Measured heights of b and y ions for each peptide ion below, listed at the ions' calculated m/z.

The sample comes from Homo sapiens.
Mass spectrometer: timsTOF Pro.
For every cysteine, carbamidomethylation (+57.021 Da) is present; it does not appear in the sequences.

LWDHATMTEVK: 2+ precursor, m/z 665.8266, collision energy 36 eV
MZ=300.171|INT=8 (b_2)
MZ=415.198|INT=39 (b_3)
MZ=476.271|INT=83 (y_4)
MZ=552.257|INT=39 (b_4)
MZ=623.294|INT=50 (b_5)
MZ=708.360|INT=42 (y_6)
MZ=724.341|INT=38 (b_6)
MZ=779.397|INT=49 (y_7)
MZ=855.382|INT=20 (b_7)
MZ=916.456|INT=20 (y_8)
MZ=1031.483|INT=100 (y_9)
MZ=1085.472|INT=72 (b_9)

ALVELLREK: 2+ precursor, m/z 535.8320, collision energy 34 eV
MZ=413.239|INT=40 (b_4)
MZ=432.257|INT=44 (y_3)
MZ=545.341|INT=38 (y_4)
MZ=658.425|INT=100 (y_5)
MZ=787.467|INT=83 (y_6)
MZ=886.536|INT=96 (y_7)
MZ=924.551|INT=12 (b_8)
MZ=999.620|INT=22 (y_8)

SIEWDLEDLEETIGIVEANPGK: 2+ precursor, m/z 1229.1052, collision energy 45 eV
MZ=301.187|INT=38 (y_3)
MZ=486.267|INT=48 (y_5)
MZ=516.245|INT=70 (b_4)
MZ=615.310|INT=84 (y_6)
MZ=631.272|INT=37 (b_5)
MZ=714.378|INT=61 (y_7)
MZ=884.484|INT=100 (y_9)
MZ=997.568|INT=7 (y_10)
MZ=1098.615|INT=29 (y_11)
MZ=1101.510|INT=54 (b_9)
MZ=1230.552|INT=68 (b_10)